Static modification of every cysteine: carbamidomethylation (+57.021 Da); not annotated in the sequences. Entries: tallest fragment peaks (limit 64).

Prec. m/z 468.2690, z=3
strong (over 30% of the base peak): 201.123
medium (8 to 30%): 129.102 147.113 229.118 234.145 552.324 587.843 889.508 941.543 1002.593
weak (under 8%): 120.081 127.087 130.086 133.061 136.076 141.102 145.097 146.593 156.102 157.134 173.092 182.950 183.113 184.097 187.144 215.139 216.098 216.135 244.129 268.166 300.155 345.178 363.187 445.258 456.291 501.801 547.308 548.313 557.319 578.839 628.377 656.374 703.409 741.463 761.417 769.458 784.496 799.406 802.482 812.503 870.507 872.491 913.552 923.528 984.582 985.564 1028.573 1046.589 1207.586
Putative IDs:
1) DIATLSVRLAESK, probability 99%
Modified residues: none
Intensity explained: 76%
Backbone bonds with an ion: 10 of 12
Protein match: Bromodomain-containing protein DDB_G0270170-like isoform X1 (LOC113495553, A0A7E5VPM1)
Protein's organism: Trichoplusia ni
Observed mass: 1401.785 Da
Residues the ladder does not order: D1-I2, L9-A10
Peak assignments: {"129.102": "y1-H2O+", "130.086": "y1-NH3+", "147.113": "y1+", "173.092": "y3-H2O++", "187.144": "internal-TL-CO", "201.123": "a2+", "215.139": "internal-TL", "216.135": "y2-H2O+", "229.118": "b2+", "234.145": "y2+", "300.155": "b3+", "345.178": "y3-H2O+", "363.187": "y3+", "445.258": "y8++", "456.291": "internal-LSVR", "501.801": "y9++", "547.308": "y5+", "552.324": "y10++", "578.839": "y11-H2O++", "587.843": "y11++", "703.409": "y6+", "802.482": "y7+", "872.491": "y8-NH3+", "889.508": "y8+", "984.582": "y9-H2O+", "985.564": "y9-NH3+", "1002.593": "y9+"}

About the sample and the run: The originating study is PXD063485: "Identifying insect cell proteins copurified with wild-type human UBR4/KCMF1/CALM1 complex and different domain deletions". Sampled organism(s): Trichoplusia ni. Proteins were subjected to digestion with trypsin. The instrument was Orbitrap Exploris 480, and the fragmentation method was HCD.